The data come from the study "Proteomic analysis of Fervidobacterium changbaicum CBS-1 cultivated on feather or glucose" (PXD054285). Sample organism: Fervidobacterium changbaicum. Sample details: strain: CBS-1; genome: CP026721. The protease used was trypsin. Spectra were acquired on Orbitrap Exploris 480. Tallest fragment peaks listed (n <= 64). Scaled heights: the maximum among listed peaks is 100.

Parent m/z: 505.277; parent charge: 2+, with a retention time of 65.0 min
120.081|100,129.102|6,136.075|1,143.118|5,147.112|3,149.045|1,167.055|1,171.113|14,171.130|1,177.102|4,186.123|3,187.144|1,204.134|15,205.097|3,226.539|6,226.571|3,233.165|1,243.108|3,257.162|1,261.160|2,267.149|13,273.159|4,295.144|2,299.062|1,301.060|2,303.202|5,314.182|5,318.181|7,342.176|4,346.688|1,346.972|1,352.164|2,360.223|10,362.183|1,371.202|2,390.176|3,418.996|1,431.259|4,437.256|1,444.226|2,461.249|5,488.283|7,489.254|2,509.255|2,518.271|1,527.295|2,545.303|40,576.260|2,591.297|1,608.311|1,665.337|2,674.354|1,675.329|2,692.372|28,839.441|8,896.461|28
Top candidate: IGFFGGAGVGK, very strong
Matched intensity: 83%
Bonds covered: 10 of 10
Species: Fervidobacterium changbaicum
Observed mass: 1008.539 Da
Order taken from the database: none
Peaks accounted for: y1 = 147.112, y2 = 204.134, y3 = 303.202, y4 = 360.223, y5 = 431.259, y6 = 488.283, y7 = 545.303, y7++ = 273.159, y8 = 692.372, y8++ = 346.688, y9 = 839.441, y10 = 896.461, b2 = 171.113, b3 = 318.181, y1-H2O = 129.102, y2-H2O = 186.123, a2 = 143.118, internal GF-CO = 177.102, internal GF = 205.097, internal GGAG = 243.108, internal FF-CO = 267.149, internal FF = 295.144, internal GFF = 352.164, immonium F = 120.081